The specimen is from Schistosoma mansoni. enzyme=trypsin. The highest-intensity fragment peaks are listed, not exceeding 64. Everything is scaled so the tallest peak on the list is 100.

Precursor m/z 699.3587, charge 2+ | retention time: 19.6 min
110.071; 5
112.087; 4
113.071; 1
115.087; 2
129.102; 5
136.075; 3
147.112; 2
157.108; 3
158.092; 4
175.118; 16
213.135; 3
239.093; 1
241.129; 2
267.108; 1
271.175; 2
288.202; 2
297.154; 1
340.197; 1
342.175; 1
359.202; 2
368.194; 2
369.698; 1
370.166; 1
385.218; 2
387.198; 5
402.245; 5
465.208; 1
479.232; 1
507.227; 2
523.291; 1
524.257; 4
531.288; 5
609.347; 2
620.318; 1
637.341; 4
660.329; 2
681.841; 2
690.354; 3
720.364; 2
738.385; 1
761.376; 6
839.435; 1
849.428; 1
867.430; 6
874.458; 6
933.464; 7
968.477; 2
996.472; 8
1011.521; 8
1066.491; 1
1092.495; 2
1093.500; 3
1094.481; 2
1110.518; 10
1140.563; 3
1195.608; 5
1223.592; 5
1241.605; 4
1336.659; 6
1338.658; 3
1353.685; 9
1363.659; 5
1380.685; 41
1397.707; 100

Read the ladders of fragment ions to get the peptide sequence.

The uncharged mass of the precursor at m/z 699.3587 (2+) is 1396.703 Da.

Reading from the C-terminal end, the y series starts at water plus a proton (19.018):
y1 175.118: +156.100 = R
y2 288.202: +113.084 = L/I
y3 402.245: +114.043 = N
y4 531.288: +129.043 = E
y5 660.329: +129.041 = E
y6 761.376: +101.047 = T
y7 874.458: +113.082 = L/I
y8 1011.521: +137.063 = H
y9 1140.563: +129.042 = E
y10 1241.605: +101.042 = T
Beyond the last y ion, up to the whole peptide (MH+): 156.11 = R

The b series is read from the N-terminus and starts from a proton (1.007):
b ion 387.198: +386.191 = a stretch of undetermined residues
b ion 524.257: +137.059 = H
b ion 637.341: +113.084 = L/I
b ion 738.385: +101.044 = T
b ion 867.430: +129.045 = E
b ion 996.472: +129.042 = E
b ion 1110.518: +114.046 = N
b ion 1223.592: +113.074 = L/I
Taking water and the last b ion from MH+ leaves 156.11 = R

The matching peptide is RTEHLTEENLR; 1396.706 Da is its calculated mass. The masses do not tell L from I, so that choice is not read from the ladders.

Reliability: 0.99
Annotated peaks: 175.12 (y1) | 288.20 (y2) | 402.25 (y3) | 531.29 (y4) | 660.33 (y5) | 761.38 (y6) | 874.46 (y7) | 1011.52 (y8) | 1140.56 (y9) | 1241.61 (y10) | 387.20 (b3) | 524.26 (b4) | 637.34 (b5) | 738.39 (b6) | 369.70 (b6^2) | 867.43 (b7) | 996.47 (b8) | 1110.52 (b9) | 1223.59 (b10) | 157.11 (y1-18) | 158.09 (y1-17) | 271.18 (y2-17) | 385.22 (y3-17) | 241.13 (b2-17) | 507.23 (b4-17) | 620.32 (b5-17) | 1092.50 (b9-18) | 359.20 (a3) | 609.35 (a5) | 839.44 (a7) | 968.48 (a8) | 1195.61 (a10) | 690.35 (p-18^2) | 1397.71 (p) | 110.07 (immonium H) | 112.09 (immonium R-17) | 1093.50 (b9-18+i)